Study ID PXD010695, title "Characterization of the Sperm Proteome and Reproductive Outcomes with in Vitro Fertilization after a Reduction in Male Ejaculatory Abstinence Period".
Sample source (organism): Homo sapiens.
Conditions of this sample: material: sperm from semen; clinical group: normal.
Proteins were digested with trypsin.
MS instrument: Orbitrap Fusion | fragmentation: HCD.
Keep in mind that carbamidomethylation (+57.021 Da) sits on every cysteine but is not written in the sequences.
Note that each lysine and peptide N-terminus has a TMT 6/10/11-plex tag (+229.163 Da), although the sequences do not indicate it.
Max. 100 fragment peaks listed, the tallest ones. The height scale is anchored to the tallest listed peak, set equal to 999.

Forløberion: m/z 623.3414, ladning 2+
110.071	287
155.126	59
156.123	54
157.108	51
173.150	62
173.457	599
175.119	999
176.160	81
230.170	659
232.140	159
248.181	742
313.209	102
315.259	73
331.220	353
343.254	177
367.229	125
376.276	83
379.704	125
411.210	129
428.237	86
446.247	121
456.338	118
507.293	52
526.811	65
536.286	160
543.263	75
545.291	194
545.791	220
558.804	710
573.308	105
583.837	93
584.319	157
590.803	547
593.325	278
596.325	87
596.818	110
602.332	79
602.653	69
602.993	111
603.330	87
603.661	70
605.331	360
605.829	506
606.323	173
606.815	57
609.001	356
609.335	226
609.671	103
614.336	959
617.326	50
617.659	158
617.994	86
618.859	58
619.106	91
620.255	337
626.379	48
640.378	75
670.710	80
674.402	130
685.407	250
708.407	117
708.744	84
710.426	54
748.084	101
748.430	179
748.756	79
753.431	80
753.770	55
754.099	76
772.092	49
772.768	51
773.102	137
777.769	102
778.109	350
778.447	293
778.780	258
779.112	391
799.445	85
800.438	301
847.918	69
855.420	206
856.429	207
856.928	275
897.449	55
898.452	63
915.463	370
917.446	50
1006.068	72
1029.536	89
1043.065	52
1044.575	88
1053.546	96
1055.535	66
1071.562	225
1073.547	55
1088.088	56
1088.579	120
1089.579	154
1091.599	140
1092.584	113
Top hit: LINDDDRR (firm)
PTMs: only the fixed ones
Chemical formula: C48[13C]4H89N16[15N]O18
Calculated mass: 1244.6676 Da
Protein's organism: Homo sapiens
Stretches of unproven order: N3-D4
Interpreted peaks: y1 at 175.119 | y2 at 331.220 | y3 at 446.247 | b1 at 343.254 | b2 at 456.338 | b4 at 685.407 | b5 at 800.438 | b6 at 915.463 | b7 at 1071.562 | b7^2+ at 536.286 | y1-H2O at 157.108 | y2-H2O at 313.209 | y3-H2O at 428.237 | y4-H2O at 543.263 | b6-H2O at 897.449 | b7-H2O at 1053.546 | a1 at 315.259 | precursor-H2O^2+ at 614.336 | cleaved tag at 230.170 | b6-H2O M+1 at 898.452